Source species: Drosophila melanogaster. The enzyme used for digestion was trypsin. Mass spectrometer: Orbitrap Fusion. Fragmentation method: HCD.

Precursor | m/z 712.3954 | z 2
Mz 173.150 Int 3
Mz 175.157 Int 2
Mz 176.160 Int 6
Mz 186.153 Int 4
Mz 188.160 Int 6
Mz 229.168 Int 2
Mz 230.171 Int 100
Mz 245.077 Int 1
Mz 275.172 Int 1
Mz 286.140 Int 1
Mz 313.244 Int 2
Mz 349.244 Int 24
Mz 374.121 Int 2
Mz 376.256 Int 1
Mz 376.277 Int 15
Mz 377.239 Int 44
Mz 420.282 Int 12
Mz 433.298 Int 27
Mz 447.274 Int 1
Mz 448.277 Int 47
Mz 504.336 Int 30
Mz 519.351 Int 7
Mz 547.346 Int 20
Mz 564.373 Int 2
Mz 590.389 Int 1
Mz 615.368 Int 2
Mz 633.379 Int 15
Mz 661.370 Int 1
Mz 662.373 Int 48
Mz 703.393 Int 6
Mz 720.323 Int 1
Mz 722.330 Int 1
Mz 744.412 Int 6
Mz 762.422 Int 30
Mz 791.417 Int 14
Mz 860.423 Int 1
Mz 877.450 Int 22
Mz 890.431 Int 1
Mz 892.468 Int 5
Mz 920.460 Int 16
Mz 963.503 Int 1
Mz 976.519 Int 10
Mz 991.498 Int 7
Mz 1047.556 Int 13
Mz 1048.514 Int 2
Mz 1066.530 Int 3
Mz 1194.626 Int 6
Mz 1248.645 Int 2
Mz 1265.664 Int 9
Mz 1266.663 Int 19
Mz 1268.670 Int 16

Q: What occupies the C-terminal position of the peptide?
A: K, that is, lysine.

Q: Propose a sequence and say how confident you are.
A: [TMT6plex]-FAVDEEAGK[TMT6plex] (99%)

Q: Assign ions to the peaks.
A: 230.171 intact tag, 245.077 int. DE, 286.140 int. AVD, 349.244 a1, 374.121 int. DEE, 376.277 y1, 377.239 b1, 420.282 a2, 433.298 y2, 448.277 b2, 504.336 y3, 519.351 a3, 547.346 b3, 615.368 y4-H2O, 633.379 y4, 662.373 b4, 703.393 parent-H2O^2+, 744.412 y5-H2O, 762.422 y5, 791.417 b5, 860.423 y6-NH3, 877.450 y6, 892.468 a6, 920.460 b6, 963.503 a7, 976.519 y7, 991.498 b7, 1047.556 y8, 1048.514 b8

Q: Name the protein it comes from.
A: Glycogen [starch] synthase (Glys, Q9VFC8), residues 258 to 266.

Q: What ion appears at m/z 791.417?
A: The signal at m/z 791.417 is annotated b5: the first 5 residues (FAVDE), charge 1+.

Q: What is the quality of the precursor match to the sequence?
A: That is an error of +0.1 ppm, since the calculated m/z is 712.3953.